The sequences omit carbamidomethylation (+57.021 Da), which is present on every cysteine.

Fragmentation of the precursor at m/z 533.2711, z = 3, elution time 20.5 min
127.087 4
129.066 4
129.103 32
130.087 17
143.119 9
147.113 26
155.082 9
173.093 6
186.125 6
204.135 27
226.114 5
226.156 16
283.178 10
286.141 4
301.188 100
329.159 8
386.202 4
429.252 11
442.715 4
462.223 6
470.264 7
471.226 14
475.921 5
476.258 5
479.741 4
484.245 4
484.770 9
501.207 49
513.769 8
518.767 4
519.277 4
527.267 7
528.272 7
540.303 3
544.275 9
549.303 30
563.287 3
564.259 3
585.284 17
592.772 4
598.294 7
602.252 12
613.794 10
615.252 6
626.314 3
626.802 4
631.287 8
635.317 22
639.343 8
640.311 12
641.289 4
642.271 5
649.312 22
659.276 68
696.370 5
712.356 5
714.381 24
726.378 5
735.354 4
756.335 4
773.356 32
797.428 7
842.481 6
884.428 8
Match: GDRGDTGPKGLDGAPGK (0.99)
PTMs: none | Chemical formula: C65H108N22O25 | Error: +3.7 ppm | Intensity explained: 77% | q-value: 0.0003 | From protein: Collagen alpha-1(I) chain isoform X1 (COL1A1, A0A6J0TM70) | Precursor neutral mass: 1596.791 Da | Residues whose order the peaks leave open: G1-D2, G4-D5
Peak assignments:
m/z 301.188: y3
m/z 659.276: b7
m/z 501.207: b5
m/z 129.103: y1-H2O
m/z 549.303: y12++
m/z 204.135: y2
m/z 147.113: y1
m/z 714.381: y8
m/z 649.312: b14++
m/z 130.087: y1-NH3
m/z 585.284: b12++
m/z 226.156: internal PK
m/z 471.226: b10++
m/z 602.252: b6
m/z 640.311: b14-H2O++
m/z 429.252: y5
m/z 283.178: y3-H2O
m/z 613.794: b13++
m/z 155.082: internal GP
m/z 544.275: y6
m/z 884.428: b9
m/z 639.343: y7-H2O
m/z 329.159: b3
m/z 527.267: parent-H2O+++
m/z 470.264: y10++
m/z 186.125: y2-H2O
m/z 842.481: y9
m/z 462.223: b10-H2O++
m/z 696.370: y8-H2O
m/z 476.258: y15+++ 13C
m/z 475.921: y15+++
m/z 127.087: internal GP-CO
m/z 129.066: internal GA
m/z 442.715: b9++
m/z 756.335: b8
m/z 518.767: b11-H2O++
m/z 286.141: internal GLD
m/z 540.303: y12-H2O++

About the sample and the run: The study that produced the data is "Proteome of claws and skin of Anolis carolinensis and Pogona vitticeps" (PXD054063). Species listed for the study: Anolis carolinensis and Pogona vitticeps. The sample: material: back skin. Digestion of the proteins employed trypsin. Recorded with HCD fragmentation (instrument: Orbitrap Exploris 480).